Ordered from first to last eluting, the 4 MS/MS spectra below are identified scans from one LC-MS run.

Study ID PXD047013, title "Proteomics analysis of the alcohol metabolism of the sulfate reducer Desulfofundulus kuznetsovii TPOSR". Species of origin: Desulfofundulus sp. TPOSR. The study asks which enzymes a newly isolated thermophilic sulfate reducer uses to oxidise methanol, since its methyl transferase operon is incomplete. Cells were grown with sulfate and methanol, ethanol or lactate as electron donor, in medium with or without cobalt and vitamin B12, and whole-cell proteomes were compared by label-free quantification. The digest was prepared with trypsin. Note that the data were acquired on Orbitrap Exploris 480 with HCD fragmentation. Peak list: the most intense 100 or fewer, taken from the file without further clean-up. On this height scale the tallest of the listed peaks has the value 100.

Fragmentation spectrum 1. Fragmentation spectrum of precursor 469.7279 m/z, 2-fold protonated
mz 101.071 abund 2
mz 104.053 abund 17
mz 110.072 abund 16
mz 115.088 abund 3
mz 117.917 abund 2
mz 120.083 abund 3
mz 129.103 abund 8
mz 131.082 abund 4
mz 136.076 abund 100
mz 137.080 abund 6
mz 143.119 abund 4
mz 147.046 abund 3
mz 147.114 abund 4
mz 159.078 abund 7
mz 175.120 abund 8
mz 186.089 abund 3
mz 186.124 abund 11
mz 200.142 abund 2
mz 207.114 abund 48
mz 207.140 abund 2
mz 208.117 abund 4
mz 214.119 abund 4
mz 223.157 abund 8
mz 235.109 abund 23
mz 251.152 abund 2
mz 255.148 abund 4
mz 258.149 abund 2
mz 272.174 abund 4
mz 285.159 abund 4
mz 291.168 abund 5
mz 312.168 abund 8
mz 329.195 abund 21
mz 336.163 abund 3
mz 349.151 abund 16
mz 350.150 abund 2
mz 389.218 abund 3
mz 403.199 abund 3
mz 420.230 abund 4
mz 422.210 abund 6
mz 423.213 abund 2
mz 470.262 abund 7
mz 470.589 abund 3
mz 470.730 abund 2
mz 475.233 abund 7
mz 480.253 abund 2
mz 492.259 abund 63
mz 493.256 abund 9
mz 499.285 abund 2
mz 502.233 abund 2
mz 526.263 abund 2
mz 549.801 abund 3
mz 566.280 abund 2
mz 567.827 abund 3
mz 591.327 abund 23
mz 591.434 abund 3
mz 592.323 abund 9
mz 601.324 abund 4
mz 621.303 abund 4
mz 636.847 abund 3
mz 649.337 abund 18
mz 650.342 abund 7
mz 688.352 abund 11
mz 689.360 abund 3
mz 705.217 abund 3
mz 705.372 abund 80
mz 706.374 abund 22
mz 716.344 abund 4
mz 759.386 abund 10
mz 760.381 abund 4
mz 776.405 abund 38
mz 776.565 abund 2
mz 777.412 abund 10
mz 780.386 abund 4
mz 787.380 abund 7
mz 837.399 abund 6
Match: TGMGAVMGSK
ID confidence: strong
Cleavages seen: 7 of 9
Peaks accounted for: 147.11 is y1; 291.17 is y3; 422.21 is y4; 592.32 is y6; 649.34 is y7; 780.39 is y8; 837.40 is y9; 159.08 is b2; 129.10 is y1-H2O; 131.08 is a2; 104.05 is imm(M); 423.21 is y4 iso1; 650.34 is y7 iso1

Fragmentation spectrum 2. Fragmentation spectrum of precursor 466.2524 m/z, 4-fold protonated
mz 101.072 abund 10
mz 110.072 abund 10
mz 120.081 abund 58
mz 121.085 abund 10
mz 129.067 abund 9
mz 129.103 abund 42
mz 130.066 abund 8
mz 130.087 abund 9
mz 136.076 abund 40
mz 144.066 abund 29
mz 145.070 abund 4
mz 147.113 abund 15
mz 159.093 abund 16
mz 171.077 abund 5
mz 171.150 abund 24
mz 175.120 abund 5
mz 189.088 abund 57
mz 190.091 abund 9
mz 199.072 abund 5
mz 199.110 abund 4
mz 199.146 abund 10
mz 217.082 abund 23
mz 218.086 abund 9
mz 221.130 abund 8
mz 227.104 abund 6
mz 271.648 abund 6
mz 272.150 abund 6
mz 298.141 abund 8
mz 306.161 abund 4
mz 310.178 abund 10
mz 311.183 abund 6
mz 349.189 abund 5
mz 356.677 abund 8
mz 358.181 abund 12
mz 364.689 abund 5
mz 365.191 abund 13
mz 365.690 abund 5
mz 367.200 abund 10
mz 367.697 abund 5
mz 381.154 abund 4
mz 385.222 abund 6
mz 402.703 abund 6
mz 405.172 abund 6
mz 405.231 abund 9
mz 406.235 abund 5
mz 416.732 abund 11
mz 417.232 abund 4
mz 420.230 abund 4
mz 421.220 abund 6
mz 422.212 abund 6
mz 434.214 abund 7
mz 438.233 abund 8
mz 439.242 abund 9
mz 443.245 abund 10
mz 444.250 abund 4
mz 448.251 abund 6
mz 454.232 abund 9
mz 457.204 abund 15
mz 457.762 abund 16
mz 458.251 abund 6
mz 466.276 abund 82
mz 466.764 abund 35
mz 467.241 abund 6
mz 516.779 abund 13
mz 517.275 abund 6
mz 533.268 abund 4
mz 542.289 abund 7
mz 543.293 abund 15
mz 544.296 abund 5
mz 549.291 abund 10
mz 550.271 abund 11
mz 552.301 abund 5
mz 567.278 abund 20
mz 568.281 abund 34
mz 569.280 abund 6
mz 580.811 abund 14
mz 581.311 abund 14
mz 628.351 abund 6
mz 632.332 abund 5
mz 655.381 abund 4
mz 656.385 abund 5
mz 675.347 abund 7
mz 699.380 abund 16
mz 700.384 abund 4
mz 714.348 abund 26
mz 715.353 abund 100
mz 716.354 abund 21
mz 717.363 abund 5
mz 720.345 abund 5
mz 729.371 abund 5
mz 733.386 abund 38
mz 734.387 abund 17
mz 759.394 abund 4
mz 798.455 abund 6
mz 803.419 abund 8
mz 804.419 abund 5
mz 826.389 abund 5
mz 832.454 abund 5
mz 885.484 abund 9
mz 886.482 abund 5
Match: IKPEAYGAFSVADKHTK
ID confidence: very strong
Cleavages seen: 10 of 16
Peaks accounted for: 147.11 is y1; 385.22 is y3; 628.35 is y5; 699.38 is y6; 798.46 is y7; 885.48 is y8; 443.25 is y8^2+; 516.78 is y9^2+; 552.30 is y10^2+; 580.81 is y11^2+; 759.39 is b7; 675.35 is b13^2+; 129.10 is y1-H2O; 130.09 is y1-NH3; 306.16 is y5-NH3^2+; 543.29 is y10-H2O^2+; 298.14 is PEA internal; 110.07 is imm(H); 120.08 is imm(F); 136.08 is imm(Y); 121.09 is imm(F) iso1; 581.31 is y11^2+ iso1; 700.38 is y6 iso1; 886.48 is y8 iso1

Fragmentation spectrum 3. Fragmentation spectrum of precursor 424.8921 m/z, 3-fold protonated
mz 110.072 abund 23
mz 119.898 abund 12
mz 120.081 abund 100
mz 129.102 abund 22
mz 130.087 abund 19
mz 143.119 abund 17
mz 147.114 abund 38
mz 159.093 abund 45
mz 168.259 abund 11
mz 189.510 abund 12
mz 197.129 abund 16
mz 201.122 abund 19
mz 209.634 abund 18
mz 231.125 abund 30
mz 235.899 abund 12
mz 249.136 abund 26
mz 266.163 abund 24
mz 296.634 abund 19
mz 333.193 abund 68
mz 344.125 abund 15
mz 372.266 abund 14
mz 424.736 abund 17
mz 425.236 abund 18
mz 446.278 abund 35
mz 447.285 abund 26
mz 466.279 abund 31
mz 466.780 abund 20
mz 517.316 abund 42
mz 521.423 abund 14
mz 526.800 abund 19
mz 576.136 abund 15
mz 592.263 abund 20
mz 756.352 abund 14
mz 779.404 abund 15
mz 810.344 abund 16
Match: KHPMDFALWK
ID confidence: very strong
Cleavages seen: 6 of 9
Peaks accounted for: 147.11 is y1; 333.19 is y2; 446.28 is y3; 517.32 is y4; 779.40 is y6; 266.16 is b2; 756.35 is b6; 129.10 is y1-H2O; 130.09 is y1-NH3; 249.14 is b2-NH3; 592.26 is b5-NH3; 296.63 is b5-NH3^2+; 110.07 is imm(H); 120.08 is imm(F); 159.09 is imm(W)

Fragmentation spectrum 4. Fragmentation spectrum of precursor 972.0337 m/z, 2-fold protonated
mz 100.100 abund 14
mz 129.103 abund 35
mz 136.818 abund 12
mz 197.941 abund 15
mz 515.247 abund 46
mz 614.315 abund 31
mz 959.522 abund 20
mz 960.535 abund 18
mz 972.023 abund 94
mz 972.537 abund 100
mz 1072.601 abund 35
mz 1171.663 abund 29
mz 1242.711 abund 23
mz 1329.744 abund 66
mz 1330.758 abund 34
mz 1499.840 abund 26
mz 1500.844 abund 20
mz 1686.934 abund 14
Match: DAEKAVSAVLSAIEEALAR
ID confidence: strong
Cleavages seen: 7 of 18
Peaks accounted for: 959.52 is y9; 1072.60 is y10; 1171.66 is y11; 1242.71 is y12; 1329.74 is y13; 1499.84 is y15; 515.25 is b5; 614.32 is b6; 972.02 is precursor^2+; 1330.76 is y13 iso1; 1500.84 is y15 iso1